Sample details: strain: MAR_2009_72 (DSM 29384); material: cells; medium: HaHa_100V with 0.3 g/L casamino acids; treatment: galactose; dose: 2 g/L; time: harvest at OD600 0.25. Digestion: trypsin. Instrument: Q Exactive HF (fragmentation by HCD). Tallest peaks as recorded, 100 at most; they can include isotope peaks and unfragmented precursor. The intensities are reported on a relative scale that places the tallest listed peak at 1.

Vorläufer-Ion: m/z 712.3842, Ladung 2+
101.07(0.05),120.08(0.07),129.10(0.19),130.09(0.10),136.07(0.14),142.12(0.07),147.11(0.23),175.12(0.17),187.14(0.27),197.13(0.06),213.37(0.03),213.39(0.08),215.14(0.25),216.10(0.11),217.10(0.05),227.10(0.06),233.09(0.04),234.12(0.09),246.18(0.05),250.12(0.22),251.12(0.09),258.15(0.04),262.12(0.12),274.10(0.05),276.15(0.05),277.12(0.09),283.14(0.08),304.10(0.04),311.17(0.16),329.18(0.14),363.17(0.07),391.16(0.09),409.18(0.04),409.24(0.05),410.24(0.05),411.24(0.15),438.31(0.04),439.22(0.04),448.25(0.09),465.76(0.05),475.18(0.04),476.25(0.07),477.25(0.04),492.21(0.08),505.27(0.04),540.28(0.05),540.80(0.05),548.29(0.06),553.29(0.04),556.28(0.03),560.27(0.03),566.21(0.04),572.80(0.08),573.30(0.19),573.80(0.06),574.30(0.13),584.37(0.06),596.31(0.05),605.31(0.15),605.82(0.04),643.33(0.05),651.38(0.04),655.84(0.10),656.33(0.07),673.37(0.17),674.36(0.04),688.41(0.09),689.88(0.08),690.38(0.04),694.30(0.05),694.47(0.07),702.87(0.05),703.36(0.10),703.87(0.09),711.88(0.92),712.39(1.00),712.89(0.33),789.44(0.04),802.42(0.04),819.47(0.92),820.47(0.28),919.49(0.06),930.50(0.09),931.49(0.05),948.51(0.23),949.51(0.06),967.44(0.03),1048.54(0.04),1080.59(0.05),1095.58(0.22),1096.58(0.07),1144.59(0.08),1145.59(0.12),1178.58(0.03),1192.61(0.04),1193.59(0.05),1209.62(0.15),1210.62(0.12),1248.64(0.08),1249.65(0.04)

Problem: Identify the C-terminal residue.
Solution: Lysine, i.e. K.

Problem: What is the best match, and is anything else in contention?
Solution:
1) ITNFEPANKYVK - 0.99

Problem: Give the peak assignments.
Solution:
y1: 147.11
y2: 246.18
y3: 409.24
y5: 651.38
y7: 819.47
y8: 948.51
y9: 1095.58
y9 2+: 548.29
y10: 1209.62
y10 2+: 605.31
y11 2+: 655.84
b2: 215.14
b3: 329.18
b4: 476.25
b10: 1178.58
y1-H2O: 129.10
y1-NH3: 130.09
y8-H2O: 930.50
y8-H2O 2+: 465.76
y10-NH3: 1192.61
y10-H2O 2+: 596.31
b2-H2O: 197.13
b3-H2O: 311.17
a2: 187.14
a4: 448.25
internal TN: 216.10
internal EP: 227.10
internal NF-CO: 234.12
internal NF: 262.12
internal FE: 277.12
internal PAN: 283.14
internal TNF: 363.17
internal NFE: 391.16
internal PANK: 411.24
internal TNFE: 492.21
internal NKYV: 505.27
internal PANKY: 574.30
internal PANKYV: 673.37
immonium F: 120.08
immonium Y: 136.07
b4 isotope: 477.25
y11 2+ isotope: 656.33
internal PANKYV isotope: 674.36
y7 isotope: 820.47
y8 isotope: 949.51
y9 isotope: 1096.58
y10 isotope: 1210.62